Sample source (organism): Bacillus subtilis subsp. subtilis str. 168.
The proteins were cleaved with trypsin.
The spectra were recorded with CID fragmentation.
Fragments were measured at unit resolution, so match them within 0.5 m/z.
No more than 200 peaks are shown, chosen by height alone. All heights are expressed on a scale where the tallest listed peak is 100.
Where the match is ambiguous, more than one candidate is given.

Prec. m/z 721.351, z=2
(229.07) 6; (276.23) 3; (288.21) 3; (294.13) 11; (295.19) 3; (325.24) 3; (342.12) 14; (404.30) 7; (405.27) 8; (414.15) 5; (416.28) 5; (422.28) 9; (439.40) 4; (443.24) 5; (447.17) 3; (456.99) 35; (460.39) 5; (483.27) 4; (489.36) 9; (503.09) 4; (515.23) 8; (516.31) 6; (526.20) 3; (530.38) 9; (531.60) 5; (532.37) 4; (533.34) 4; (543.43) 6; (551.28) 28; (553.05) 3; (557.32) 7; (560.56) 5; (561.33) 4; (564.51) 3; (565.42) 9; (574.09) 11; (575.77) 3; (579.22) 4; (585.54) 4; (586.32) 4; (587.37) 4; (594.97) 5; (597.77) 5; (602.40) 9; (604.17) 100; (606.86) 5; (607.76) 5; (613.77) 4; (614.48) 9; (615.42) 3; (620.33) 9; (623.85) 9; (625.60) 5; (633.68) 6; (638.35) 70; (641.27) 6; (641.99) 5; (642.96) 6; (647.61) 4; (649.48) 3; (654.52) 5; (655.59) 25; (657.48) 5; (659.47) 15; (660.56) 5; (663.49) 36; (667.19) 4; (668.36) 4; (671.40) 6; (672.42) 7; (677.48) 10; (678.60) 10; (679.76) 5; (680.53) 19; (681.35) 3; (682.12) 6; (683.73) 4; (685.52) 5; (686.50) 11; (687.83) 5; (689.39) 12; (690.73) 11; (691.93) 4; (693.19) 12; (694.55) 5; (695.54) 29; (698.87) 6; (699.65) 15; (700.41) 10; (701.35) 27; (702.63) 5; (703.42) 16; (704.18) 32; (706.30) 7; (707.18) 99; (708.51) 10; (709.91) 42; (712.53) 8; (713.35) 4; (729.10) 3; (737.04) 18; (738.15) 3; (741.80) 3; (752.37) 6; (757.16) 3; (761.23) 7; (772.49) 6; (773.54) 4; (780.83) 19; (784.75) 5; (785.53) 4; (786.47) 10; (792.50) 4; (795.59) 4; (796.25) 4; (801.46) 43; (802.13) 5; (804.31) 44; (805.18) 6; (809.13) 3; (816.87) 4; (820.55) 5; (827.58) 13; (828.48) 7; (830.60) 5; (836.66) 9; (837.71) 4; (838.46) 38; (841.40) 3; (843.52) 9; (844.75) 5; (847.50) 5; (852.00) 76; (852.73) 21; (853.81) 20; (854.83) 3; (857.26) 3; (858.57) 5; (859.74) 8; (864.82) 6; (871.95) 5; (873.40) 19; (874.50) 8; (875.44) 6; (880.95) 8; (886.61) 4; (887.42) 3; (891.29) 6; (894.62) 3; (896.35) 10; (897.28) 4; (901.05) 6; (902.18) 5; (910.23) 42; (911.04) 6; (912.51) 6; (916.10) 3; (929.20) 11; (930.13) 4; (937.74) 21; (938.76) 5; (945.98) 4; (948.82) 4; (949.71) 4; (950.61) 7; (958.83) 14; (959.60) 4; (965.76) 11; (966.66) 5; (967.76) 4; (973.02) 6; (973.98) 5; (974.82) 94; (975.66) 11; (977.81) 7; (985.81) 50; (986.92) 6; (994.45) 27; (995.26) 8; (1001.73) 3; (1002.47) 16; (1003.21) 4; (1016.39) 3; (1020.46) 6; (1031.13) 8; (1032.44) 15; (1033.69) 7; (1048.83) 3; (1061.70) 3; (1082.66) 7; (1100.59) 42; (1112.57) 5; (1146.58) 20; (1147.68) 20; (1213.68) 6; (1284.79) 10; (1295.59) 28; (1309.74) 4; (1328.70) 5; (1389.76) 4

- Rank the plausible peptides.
  [Carbamyl]-NALDFLSSEQFK
Confidence: probable
Runners-up: nothing close

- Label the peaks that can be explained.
  604.17,b5+
638.35,y5+
985.81,y8+
804.31,b7+
1100.59,y9+
838.46,y7+
456.99,b4+
1295.59,b11+
551.28,y4+
873.40,b8-H2O+
1002.47,b9-H2O+
342.12,b3+
294.13,y2+
1284.79,y11+
786.47,b7-H2O+
620.33,y5-H2O+
422.28,y3+
874.50,b8-H2O+ iso1
712.53,prec-H2O++
1020.46,b9+
986.92,y8+ iso1
229.07,b2+
805.18,b7+ iso1
1213.68,y10+
586.32,b5-H2O+
325.24,b3-NH3+

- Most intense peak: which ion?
  Ion: b5+. m/z: 604.17. Corresponds to the first 5 residues (NALDF), charge 1+.

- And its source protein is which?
  FMN-dependent NADPH-azoreductase (azr, O07529), residues 84 to 95.

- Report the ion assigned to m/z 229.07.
  m/z 229.07 is assigned as b2+, that is, the first 2 residues (NA), charge 1+.

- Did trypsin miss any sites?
  Zero.